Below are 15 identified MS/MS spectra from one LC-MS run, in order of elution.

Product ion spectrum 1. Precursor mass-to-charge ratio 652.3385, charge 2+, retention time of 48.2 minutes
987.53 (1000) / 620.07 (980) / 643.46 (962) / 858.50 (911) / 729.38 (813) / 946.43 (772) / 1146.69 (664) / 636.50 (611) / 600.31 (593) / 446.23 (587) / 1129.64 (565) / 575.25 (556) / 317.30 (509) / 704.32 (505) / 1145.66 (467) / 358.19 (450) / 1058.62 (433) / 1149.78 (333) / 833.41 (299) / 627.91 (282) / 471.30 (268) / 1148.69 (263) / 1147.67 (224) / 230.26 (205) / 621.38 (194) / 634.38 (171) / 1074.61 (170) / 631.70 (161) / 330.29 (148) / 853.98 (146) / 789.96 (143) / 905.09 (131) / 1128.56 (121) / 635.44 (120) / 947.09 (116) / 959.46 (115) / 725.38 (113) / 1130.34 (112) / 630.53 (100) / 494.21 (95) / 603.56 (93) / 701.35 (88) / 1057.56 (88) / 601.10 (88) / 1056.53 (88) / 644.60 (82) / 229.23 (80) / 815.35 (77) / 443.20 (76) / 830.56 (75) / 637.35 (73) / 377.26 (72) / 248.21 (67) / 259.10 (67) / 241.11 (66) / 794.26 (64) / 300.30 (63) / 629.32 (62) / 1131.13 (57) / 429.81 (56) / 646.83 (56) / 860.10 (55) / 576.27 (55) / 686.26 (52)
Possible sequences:
- (tmt)-QLEEEEAAR - secure
Cleavages seen: 8 of 8 | Protein's organism: Paratrimastix pyriformis
Fragment ions: b6 at 987.53; precursor-H2O(2+) at 643.46; b5 at 858.50; b4 at 729.38; y8 at 946.43; b3 at 600.31; y4 at 446.23; b8 at 1129.64; y5 at 575.25; y3 at 317.30; y6 at 704.32; b1 at 358.19; b7 at 1058.62; y7 at 833.41; b2 at 471.30; a1 at 330.29; a6 at 959.46; y2-NH3 at 229.23; y7-H2O at 815.35; a2 at 443.20; y3-NH3 at 300.30; y5 M+1 at 576.27; y6-H2O at 686.26

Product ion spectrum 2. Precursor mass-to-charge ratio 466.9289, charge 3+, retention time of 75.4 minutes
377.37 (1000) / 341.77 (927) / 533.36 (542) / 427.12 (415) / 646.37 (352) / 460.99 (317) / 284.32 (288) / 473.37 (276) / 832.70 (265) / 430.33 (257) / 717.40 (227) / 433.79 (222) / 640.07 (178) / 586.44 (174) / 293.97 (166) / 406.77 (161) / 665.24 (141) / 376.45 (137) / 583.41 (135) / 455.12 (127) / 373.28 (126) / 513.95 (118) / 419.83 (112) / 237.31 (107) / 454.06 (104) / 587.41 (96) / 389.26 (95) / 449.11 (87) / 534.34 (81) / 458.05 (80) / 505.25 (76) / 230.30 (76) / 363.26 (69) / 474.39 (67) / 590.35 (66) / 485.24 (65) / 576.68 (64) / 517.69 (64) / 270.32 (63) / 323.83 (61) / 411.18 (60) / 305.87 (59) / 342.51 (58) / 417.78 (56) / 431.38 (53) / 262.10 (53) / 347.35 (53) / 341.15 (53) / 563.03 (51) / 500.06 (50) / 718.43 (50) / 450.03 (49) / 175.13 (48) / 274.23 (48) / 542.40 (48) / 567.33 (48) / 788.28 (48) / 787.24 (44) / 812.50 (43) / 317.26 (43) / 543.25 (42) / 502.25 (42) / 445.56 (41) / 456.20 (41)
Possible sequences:
- (tmt)-SIHDALC(cam)VVR - secure
Cleavages seen: 9 of 9 | Protein's organism: Paratrimastix pyriformis
Fragment ions: b5(2+) at 377.37; b4(2+) at 341.77; y4 at 533.36; y5 at 646.37; precursor-H2O(3+) at 460.99; b3(2+) at 284.32; b2 at 430.33; y6 at 717.40; b6(2+) at 433.79; y3 at 373.28; b7(2+) at 513.95; y4 M+1 at 534.34; y8(2+) at 485.24; b2 M+1 at 431.38; y6 M+1 at 718.43; y1 at 175.13; y2 at 274.23; b3 at 567.33; b1 at 317.26

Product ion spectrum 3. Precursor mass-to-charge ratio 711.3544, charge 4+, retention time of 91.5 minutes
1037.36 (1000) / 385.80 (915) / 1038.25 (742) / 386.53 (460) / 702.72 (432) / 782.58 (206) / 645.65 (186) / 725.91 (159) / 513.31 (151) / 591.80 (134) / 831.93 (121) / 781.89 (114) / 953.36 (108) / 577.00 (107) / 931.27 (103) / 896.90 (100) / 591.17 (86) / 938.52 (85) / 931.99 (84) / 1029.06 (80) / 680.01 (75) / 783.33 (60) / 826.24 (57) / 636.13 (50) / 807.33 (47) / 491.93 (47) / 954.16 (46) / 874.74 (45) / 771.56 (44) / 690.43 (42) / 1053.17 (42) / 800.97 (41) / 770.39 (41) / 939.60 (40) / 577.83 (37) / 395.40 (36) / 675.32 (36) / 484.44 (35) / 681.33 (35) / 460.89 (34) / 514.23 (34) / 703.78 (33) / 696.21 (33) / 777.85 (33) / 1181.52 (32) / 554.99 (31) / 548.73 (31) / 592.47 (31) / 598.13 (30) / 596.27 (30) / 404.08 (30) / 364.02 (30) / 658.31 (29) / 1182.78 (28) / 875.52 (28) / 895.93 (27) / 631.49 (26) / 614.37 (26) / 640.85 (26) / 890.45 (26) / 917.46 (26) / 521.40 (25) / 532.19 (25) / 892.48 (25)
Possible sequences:
- (tmt)-SC(cam)C(cam)TSINEVIC(cam)HGIPDTRPLQR - secure
Cleavages seen: 10 of 21 | Protein's organism: Paratrimastix pyriformis
Fragment ions: b16(2+) at 1037.36; y6(2+) at 385.80; y18(3+) at 702.72; y11(2+) at 645.65; y4 at 513.31; y14(2+) at 831.93; y13(2+) at 781.89; y16(2+) at 953.36; y10(2+) at 577.00; b14(2+) at 931.27; b8(2+) at 591.17; b6 at 938.52; b5-H2O at 807.33; y18(2+) at 1053.17; y6 at 770.39; b6 M+1 at 939.60; y4 M+1 at 514.23; b8 at 1181.52; y15(2+) at 895.93

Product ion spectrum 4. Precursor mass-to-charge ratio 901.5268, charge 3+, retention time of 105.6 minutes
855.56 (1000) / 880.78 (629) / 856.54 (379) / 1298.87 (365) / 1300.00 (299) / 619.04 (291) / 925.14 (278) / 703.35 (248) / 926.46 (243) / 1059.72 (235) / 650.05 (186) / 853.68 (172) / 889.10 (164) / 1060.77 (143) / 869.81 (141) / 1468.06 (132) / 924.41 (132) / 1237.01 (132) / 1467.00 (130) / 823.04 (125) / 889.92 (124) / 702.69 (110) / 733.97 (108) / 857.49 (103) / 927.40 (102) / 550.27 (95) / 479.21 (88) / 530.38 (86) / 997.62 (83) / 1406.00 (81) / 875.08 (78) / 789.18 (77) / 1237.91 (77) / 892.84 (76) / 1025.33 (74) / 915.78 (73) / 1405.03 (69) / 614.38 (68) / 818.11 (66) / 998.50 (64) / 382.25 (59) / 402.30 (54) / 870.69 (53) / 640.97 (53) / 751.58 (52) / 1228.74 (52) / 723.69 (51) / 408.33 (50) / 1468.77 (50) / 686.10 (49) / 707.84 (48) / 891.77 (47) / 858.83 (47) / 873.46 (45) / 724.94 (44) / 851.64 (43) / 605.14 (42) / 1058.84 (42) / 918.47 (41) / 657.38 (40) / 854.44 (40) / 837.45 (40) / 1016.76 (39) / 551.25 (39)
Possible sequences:
- (tmt)-ATPPPPPATPAAPAPAAAAPTPALK(tmt) - probable
Cleavages seen: 10 of 24 | Protein's organism: Paratrimastix pyriformis
Fragment ions: y6 at 855.56; y6 M+1 at 856.54; b12 at 1298.87; b12 M+1 at 1300.00; y11(2+) at 619.04; y13(2+) at 703.35; y7 at 926.46; b9 at 1059.72; b12(2+) at 650.05; b17(2+) at 853.68; b18(2+) at 889.10; b9 M+1 at 1060.77; b14 M+1 at 1468.06; y11 at 1237.01; b14 at 1467.00; b14(2+) at 733.97; y7 M+1 at 927.40; b9(2+) at 530.38; y8 at 997.62; y11 M+1 at 1237.91; b19-H2O(2+) at 915.78; y13 at 1405.03; b16(2+) at 818.11; y8 M+1 at 998.50; b2 at 402.30; b12-H2O(2+) at 640.97; y17(2+) at 873.46; y4 at 657.38

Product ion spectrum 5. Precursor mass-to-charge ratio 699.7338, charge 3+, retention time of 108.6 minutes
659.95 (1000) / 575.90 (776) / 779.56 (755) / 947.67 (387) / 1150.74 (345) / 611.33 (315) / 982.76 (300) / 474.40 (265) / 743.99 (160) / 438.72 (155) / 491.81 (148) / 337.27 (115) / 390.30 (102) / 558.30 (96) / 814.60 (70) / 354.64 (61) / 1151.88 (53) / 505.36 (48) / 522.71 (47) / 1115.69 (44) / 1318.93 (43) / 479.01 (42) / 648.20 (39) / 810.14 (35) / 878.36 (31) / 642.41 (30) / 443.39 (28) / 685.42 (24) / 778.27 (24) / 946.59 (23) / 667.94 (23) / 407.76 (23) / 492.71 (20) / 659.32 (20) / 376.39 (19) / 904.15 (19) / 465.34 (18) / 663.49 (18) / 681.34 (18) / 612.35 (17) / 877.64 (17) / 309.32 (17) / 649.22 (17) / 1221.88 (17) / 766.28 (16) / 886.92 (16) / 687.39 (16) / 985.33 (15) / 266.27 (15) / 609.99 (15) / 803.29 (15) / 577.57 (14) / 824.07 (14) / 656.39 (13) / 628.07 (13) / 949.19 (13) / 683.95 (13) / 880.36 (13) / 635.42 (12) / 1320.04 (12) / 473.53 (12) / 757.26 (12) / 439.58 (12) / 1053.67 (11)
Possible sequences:
- (tmt)-AAAPAPAPAPAPAPGMAGILR - probable
Cleavages seen: 8 of 20 | Protein's organism: Paratrimastix pyriformis
Fragment ions: y14(2+) at 659.95; y12(2+) at 575.90; b7 or y17(2+) at 779.56; b9 at 947.67; y12 at 1150.74; y13(2+) or b5 at 611.33; y10 at 982.76; b9(2+) at 474.40; y16(2+) at 743.99; b8(2+) at 438.72; y10(2+) at 491.81; b7(2+) at 390.30; b11(2+) at 558.30; y8 at 814.60; y12 M+1 at 1151.88; b11 at 1115.69; y14 at 1318.93; b3 at 443.39; y8(2+) at 407.76; y14 M+1 at 1320.04; y11 at 1053.67

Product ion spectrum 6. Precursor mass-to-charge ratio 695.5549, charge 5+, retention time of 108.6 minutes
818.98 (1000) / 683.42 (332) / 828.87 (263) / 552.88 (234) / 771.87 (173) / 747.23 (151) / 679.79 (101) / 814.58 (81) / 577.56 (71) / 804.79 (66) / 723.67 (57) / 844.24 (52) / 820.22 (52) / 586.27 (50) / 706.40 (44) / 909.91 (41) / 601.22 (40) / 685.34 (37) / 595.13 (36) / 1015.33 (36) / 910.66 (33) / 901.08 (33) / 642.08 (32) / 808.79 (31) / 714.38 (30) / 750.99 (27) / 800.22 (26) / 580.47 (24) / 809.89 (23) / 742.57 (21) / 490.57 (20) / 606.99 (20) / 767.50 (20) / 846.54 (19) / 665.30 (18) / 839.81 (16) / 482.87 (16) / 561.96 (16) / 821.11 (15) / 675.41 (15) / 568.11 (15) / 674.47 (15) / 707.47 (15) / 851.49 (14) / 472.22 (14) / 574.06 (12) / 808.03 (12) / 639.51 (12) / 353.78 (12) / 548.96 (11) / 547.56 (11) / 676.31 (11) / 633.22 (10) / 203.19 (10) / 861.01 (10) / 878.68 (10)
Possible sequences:
- (tmt)-TTGMVMDSGDGVTHTVPIYEGYNLPHAILR - probable
Cleavages seen: 5 of 29 | Protein's organism: Paratrimastix pyriformis
Fragment ions: y14(2+) at 828.87; y10(2+) at 577.56; y12(2+) at 723.67; y6 at 706.40; b16(2+) at 909.91; b16-H2O(2+) at 901.08; y11(2+) at 642.08; y6 M+1 at 707.47

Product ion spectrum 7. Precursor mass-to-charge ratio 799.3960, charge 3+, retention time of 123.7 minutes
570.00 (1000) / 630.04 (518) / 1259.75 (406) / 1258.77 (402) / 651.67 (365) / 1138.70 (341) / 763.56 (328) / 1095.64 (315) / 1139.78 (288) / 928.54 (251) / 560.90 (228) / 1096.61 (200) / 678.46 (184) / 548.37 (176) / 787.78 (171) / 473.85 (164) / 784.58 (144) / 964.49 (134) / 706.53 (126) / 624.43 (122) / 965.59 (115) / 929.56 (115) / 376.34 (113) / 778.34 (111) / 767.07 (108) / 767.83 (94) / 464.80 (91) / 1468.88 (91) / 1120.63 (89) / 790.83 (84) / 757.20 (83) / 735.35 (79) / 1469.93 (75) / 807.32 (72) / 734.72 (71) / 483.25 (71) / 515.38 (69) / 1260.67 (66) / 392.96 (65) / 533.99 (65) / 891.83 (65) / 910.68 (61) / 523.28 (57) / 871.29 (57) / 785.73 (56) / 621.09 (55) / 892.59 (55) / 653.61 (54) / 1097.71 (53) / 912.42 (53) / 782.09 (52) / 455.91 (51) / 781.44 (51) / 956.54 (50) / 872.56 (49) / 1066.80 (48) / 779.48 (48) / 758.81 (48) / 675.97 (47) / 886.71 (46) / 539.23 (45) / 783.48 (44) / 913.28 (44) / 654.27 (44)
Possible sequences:
- (tmt)-NFSLDTGMYPLGSC(cam)TM(ox)K(tmt) - secure
Cleavages seen: 10 of 16
Fragment ions: y8(2+) at 570.00; b9(2+) at 630.04; b9 at 1258.77; y9(2+) at 651.67; y8 at 1138.70; b12(2+) at 763.56; b8 at 1095.64; y8 M+1 at 1139.78; y6 at 928.54; y8-H2O(2+) at 560.90; b8 M+1 at 1096.61; b10(2+) at 678.46; b8(2+) at 548.37; y4 at 784.58; b7 at 964.49; y3 at 624.43; y6 M+1 at 929.56; y1 at 376.34; y6(2+) at 464.80; b11 at 1468.88; y8-H2O at 1120.63; b11 M+1 at 1469.93; y4(2+) at 392.96; y2 at 523.28; y4 M+1 at 785.73

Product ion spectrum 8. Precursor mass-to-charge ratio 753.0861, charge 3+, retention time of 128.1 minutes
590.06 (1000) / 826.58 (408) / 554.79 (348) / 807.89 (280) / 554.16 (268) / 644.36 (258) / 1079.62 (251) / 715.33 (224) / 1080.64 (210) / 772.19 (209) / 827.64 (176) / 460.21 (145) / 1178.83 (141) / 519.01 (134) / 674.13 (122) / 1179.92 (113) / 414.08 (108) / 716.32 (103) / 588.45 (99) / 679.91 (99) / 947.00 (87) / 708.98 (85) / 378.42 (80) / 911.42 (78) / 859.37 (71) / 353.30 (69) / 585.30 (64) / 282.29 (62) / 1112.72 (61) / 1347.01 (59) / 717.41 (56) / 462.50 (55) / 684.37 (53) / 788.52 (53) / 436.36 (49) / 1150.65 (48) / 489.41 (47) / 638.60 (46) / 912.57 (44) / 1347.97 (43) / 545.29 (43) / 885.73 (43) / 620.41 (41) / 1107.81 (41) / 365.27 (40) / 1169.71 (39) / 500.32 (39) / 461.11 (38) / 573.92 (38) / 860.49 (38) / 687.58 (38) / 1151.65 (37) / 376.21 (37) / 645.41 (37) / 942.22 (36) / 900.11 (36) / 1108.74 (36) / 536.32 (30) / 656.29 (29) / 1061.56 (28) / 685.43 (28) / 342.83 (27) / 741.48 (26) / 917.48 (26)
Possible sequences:
- (tmt)-AAAAAVAAPIAAPAPVAPSPAASD - probable
Cleavages seen: 11 of 23 | Protein's organism: Paratrimastix pyriformis
Fragment ions: b12(2+) at 590.06; b8 at 826.58; b11(2+) at 554.79; b17(2+) at 807.89; y7 at 644.36; y12 at 1079.62; y8 at 715.33; y12 M+1 at 1080.64; b16(2+) at 772.19; b8 M+1 at 827.64; y5 at 460.21; b12 at 1178.83; b10(2+) at 519.01; b14(2+) at 674.13; b12 M+1 at 1179.92; b8(2+) at 414.08; y8 M+1 at 716.32; y10 at 911.42; b5 at 585.30; b14 at 1347.01; b6 at 684.37; y13 at 1150.65; b13(2+) at 638.60; y10 M+1 at 912.57; b14 M+1 at 1347.97; b11 at 1107.81; y5 M+1 at 461.11; y13 M+1 at 1151.65; y7 M+1 at 645.41; b11 M+1 at 1108.74; b6 M+1 at 685.43

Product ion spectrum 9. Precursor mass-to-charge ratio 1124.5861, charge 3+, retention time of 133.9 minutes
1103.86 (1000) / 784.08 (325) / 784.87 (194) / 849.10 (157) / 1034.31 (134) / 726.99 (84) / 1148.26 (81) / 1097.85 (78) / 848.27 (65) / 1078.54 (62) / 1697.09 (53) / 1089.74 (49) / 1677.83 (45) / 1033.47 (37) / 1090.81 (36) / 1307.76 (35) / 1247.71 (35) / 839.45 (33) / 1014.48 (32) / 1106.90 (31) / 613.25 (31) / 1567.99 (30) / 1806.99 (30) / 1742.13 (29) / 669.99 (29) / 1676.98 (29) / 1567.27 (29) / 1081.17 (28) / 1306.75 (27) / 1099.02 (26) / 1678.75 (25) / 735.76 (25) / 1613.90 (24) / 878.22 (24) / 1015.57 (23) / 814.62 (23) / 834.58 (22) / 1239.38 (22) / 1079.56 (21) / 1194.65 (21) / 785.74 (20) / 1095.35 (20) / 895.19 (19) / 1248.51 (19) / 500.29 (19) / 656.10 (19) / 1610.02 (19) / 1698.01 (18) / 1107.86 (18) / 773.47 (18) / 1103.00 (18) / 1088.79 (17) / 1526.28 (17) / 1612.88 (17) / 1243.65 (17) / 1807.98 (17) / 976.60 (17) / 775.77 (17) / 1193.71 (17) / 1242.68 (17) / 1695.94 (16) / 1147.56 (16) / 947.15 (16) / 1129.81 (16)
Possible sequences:
- (tmt)-AMANRPELLLLDEPTGDLDTVNTEIVM(ox)R - probable
Cleavages seen: 6 of 27 | Protein's organism: Paratrimastix pyriformis
Fragment ions: b12(2+) at 784.08; y9 at 1078.54; b13-H2O at 1677.83; b17(2+) at 1033.47; b21(2+) at 1247.71; b10(2+) at 669.99; y15 at 1676.98; b18-H2O(2+) at 1081.17; y11 at 1306.75; b13-H2O M+1 at 1678.75; y9 M+1 at 1079.56

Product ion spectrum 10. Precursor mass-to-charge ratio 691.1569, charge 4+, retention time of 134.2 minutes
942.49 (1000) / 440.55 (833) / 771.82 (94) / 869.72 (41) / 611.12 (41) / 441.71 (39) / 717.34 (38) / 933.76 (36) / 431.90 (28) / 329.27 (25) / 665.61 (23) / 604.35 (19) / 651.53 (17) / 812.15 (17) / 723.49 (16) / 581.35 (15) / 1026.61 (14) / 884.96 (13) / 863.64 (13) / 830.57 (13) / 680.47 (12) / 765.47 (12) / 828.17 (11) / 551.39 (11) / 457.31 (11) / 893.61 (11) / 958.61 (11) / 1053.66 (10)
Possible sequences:
- (tmt)-NLFILGATNRPDILDPAILRPGR - secure
Cleavages seen: 7 of 22 | Protein's organism: Paratrimastix pyriformis
Fragment ions: b15(2+) at 942.49; y8(2+) at 440.55; b12(2+) at 771.82; y11(2+) at 611.12; y3 at 329.27; b10(2+) at 665.61; b5 at 830.57; b2 at 457.31; b7 at 958.61

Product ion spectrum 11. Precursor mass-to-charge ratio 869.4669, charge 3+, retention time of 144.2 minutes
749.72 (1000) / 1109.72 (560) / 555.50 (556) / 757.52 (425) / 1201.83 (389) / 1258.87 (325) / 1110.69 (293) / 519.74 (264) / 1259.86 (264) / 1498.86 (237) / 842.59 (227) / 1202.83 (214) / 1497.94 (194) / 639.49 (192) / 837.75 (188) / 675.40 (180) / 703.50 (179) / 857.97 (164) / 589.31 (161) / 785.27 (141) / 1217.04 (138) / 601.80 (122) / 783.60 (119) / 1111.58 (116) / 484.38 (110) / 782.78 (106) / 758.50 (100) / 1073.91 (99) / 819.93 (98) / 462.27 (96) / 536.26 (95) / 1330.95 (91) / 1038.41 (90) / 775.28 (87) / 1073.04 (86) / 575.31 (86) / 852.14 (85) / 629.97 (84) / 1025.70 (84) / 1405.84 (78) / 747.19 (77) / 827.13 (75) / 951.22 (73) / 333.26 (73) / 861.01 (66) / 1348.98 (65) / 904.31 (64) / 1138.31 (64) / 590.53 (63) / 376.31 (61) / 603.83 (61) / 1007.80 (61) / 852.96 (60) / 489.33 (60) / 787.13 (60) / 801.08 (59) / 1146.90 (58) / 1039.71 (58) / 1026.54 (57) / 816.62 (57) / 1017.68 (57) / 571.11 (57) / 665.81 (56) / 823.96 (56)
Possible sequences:
- (tmt)-EETPALPAAPAAGPSLESILEASR - secure
Cleavages seen: 14 of 23 | Protein's organism: Paratrimastix pyriformis
Fragment ions: y15(2+) at 749.72; b9 at 1109.72; b9(2+) at 555.50; b5 at 757.52; y11 at 1201.83; y12 at 1258.87; b9 M+1 at 1110.69; y12 M+1 at 1259.86; a6 at 842.59; y11 M+1 at 1202.83; y15 at 1497.94; b11(2+) at 639.49; b13(2+) at 703.50; b3 at 589.31; y16(2+) at 785.27; b23(2+) at 1217.04; b7(2+) at 484.38; y4 at 462.27; b20(2+) at 1073.04; y5 at 575.31; b16(2+) at 852.14; y12(2+) at 629.97; b13 at 1405.84; b18-H2O(2+) at 951.22; y3 at 333.26; b12 at 1348.98; b19-H2O(2+) at 1007.80; y9 at 1017.68

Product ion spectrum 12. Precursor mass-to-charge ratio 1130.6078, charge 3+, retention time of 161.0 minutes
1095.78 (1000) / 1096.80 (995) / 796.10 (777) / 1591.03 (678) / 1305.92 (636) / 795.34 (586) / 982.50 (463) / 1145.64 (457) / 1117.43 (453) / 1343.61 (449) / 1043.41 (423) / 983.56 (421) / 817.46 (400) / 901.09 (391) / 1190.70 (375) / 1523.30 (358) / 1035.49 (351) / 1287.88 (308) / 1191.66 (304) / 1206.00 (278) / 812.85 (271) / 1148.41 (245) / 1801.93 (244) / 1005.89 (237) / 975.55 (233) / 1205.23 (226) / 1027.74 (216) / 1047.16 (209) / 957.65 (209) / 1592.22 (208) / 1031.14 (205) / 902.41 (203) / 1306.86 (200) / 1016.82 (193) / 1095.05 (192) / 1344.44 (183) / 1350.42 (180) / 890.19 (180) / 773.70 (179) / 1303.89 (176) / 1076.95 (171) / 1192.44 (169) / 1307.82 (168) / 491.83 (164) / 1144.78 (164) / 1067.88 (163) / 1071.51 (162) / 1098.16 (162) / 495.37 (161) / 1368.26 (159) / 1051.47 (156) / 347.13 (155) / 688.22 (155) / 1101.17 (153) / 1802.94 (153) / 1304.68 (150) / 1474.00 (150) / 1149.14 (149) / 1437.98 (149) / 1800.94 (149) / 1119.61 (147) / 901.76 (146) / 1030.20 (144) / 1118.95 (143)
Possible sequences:
- (tmt)-AQLAVGNVLPIGNLPEGTIIC(cam)NVEQNVGDR - probable
Cleavages seen: 7 of 29 | Protein's organism: Paratrimastix pyriformis
Fragment ions: b9 at 1095.78; b11 at 1305.92; y19(2+) at 1043.41; y7 at 817.46; y16(2+) at 901.09; y10 at 1190.70; b19-H2O(2+) at 1035.49; y10 M+1 at 1191.66; y21(2+) at 1148.41; y17(2+) at 957.65; b11 M+1 at 1306.86; y3 at 347.13; y16 at 1800.94

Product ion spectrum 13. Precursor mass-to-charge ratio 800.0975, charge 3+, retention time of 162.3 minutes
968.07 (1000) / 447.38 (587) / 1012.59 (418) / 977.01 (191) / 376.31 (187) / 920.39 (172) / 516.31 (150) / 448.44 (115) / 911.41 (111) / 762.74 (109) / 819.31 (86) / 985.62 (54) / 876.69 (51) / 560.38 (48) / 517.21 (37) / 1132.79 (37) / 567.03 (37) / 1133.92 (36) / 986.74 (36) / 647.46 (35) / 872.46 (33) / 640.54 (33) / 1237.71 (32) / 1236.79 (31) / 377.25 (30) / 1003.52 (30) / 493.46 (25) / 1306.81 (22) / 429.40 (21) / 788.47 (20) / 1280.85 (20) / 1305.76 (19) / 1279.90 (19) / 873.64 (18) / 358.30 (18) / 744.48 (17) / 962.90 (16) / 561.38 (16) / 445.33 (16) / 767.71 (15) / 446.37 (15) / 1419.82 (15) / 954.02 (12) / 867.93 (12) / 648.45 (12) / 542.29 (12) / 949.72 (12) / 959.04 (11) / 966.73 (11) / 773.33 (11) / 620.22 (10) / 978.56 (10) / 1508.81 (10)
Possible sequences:
- (tmt)-QSAPC(cam)VLFFDELDSIAK(tmt) - secure
Cleavages seen: 12 of 16 | Protein's organism: Paratrimastix pyriformis
Fragment ions: y2 at 447.38; y1 at 376.31; b14(2+) at 920.39; b3 at 516.31; y2 M+1 at 448.44; b14-H2O(2+) or b14-NH3(2+) at 911.41; b11(2+) at 762.74; b12(2+) at 819.31; b7 at 985.62; b13(2+) at 876.69; b3 M+1 at 517.21; b8 at 1132.79; b8(2+) at 567.03; b7 M+1 at 986.74; y4 at 647.46; b6 at 872.46; b9(2+) at 640.54; y1 M+1 at 377.25; b7(2+) at 493.46; b6 M+1 at 873.64; b2 at 445.33; y4 M+1 at 648.45

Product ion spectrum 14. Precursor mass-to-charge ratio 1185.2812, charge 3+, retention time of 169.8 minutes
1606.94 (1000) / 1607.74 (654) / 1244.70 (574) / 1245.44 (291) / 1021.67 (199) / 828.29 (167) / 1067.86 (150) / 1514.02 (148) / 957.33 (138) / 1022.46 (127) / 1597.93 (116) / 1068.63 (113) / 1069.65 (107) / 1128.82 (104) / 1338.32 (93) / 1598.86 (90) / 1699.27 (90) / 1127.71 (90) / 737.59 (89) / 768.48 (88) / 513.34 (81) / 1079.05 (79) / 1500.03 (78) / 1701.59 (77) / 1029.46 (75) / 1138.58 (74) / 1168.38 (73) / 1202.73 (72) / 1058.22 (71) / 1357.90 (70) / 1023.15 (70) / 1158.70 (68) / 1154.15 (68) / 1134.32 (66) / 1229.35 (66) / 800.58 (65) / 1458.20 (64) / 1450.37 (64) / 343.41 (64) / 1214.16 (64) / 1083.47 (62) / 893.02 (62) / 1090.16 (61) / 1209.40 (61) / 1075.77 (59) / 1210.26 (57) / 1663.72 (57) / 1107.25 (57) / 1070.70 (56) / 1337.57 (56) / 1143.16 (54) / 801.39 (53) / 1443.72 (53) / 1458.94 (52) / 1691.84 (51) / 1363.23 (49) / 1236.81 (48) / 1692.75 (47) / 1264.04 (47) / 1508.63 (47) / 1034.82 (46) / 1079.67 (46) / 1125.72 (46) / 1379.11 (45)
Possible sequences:
- (tmt)-LPTVQIADAMQDEEERELEVVESSLPAAVR - secure
Cleavages seen: 12 of 29 | Protein's organism: Paratrimastix pyriformis
Fragment ions: y18(2+) at 1021.67; y15(2+) at 828.29; b8 at 1067.86; y17(2+) at 957.33; y11 at 1127.71; b5 at 768.48; y5 at 513.34; y19(2+) at 1079.05; b9 at 1138.58; y8 at 800.58; b1 at 343.41; b19(2+) at 1214.16; y20(2+) at 1143.16

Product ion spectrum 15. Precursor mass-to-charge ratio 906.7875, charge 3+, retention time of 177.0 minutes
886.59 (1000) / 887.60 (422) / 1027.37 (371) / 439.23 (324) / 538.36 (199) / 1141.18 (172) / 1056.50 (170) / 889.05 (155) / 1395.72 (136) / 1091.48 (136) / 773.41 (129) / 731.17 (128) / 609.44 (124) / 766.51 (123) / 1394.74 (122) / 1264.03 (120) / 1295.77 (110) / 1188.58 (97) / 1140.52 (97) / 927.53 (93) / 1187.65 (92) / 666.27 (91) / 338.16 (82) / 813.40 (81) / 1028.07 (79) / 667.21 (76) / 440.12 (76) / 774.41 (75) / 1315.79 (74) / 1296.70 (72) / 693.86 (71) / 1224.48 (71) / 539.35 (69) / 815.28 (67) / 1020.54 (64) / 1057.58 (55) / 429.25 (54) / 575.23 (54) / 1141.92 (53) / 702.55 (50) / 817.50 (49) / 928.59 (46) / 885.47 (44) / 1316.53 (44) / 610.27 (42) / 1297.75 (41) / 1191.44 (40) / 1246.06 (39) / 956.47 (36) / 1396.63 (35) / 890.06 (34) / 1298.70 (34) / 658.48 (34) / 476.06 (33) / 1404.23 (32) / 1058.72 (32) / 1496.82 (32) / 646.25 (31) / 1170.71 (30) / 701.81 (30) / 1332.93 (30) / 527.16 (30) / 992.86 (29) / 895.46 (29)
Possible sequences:
- (tmt)-MDLLAIPDFSAGAMENFGAVTYR - secure
Cleavages seen: 14 of 22 | Protein's organism: Paratrimastix pyriformis
Fragment ions: b6 at 886.59; b6 M+1 at 887.60; b17(2+) at 1027.37; y3 at 439.23; y4 at 538.36; y9 at 1056.50; b19(2+) at 1091.48; b5 at 773.41; b12(2+) at 731.17; y5 at 609.44; b13(2+) at 766.51; b22-H2O(2+) or b22-NH3(2+) at 1264.03; b20(2+) at 1140.52; y8 at 927.53; y10 at 1187.65; y6 at 666.27; y2 at 338.16; y7 at 813.40; y3 M+1 at 440.12; b5 M+1 at 774.41; y4 M+1 at 539.35; y9 M+1 at 1057.58; y8 M+1 at 928.59; y5 M+1 at 610.27; y12(2+) at 658.48; b2 at 476.06

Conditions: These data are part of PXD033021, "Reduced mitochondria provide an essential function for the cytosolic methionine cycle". The sample derives from Paratrimastix pyriformis. Sample conditions: material: cells; tmt channels: differential centrifugation subcellular fractions (LOPIT). Digest: trypsin. MS/MS on Orbitrap Fusion, fragmentation by CID. The fragment scans are low resolution (about ±0.5 m/z).